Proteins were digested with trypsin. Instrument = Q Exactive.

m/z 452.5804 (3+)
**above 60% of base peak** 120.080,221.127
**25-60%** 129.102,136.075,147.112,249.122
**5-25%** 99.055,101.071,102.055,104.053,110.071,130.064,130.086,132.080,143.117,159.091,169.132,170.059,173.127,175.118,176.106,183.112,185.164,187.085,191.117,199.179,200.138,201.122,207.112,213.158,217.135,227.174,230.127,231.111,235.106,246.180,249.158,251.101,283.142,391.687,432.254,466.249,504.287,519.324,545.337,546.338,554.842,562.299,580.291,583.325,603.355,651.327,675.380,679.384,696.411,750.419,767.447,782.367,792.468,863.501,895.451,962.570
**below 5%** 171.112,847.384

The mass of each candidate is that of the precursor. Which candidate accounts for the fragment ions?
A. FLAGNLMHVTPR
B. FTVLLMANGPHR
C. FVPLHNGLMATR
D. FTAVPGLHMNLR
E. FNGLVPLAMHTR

The peptide is FTVLLMANGPHR (B). Matched b and y ion counts: 1 for A, 8 for B, 1 for C, 2 for D and 1 for E.

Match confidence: 99%
Fragment ions: 104.053: Imm-M; 110.071: Imm-H; 120.080: Imm-F; 175.118: y1+; 221.127: a2+; 231.111: b2-H2O+; 249.122: b2+; 391.687: y7++; 466.249: y4+; 580.291: y5+; 651.327: y6+; 782.367: y7+; 895.451: y8+